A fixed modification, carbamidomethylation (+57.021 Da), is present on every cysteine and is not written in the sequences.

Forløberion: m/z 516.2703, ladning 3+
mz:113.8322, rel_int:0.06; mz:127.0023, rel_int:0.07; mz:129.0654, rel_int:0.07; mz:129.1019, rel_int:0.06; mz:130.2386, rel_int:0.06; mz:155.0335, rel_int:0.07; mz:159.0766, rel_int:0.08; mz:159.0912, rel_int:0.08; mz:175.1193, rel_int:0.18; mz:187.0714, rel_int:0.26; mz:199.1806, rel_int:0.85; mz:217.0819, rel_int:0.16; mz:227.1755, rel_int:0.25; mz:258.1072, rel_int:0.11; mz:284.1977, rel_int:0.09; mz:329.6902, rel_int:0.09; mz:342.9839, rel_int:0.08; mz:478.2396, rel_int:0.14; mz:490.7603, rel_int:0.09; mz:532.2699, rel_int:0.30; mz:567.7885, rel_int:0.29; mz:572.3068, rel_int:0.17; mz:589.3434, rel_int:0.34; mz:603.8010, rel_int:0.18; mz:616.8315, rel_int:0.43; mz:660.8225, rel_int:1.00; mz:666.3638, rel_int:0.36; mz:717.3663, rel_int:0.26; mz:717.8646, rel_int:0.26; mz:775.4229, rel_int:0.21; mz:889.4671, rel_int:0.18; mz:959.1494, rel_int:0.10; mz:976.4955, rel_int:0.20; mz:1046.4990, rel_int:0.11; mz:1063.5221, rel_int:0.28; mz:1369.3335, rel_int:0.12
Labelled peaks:
- 175.1193: y1 +R
- 589.3434: y5
- 775.4229: y6 +W
- 889.4671: y7 +N
- 976.4955: y8 +S
- 1063.5221: y9 +S
- 532.2699: y9^2
- 567.7885: y10^2 +A
- 660.8225: y12^2 +GE
- 717.3663: y13^2 +L
- 227.1755: b2 +LL
- 284.1977: b3 +G
- 1046.4990: y9-17
- 199.1806: a2
- 159.0766: int AS
- 187.0714: int GE
- 258.1072: int GEA
- 159.0912: imm. W
- 717.8646: y13^2 iso1
Top candidate: LLGEASSNWSQAKR
Chance of being right: 0.99
Elemental formula: C66H107N21O22
Monoisotopic mass: 1545.7900 Da
Precursor mass error: -0.6 ppm
Intensity explained: 70%
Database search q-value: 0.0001
Protein: Pleckstrin homology domain-containing family O member 1 (PLEKHO1, Q53GL0)
Position in protein: 358-371
Organism: Homo sapiens
Measured neutral mass: 1545.789 Da

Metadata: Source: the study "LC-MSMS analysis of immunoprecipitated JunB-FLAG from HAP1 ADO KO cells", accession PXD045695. Material from Homo sapiens was analysed. Flag-Trap immunoprecipitation of JUNB-FLAG, on-bead reduction (DTT), alkylation (chloroacetamide), overnight Arg-C digestion, C18 desalting; nanoLC (Ultimate 3000, EASY-spray) coupled to Orbitrap Eclipse, label-free DDA. Instrument used: Orbitrap Eclipse. Fragmentation used: HCD.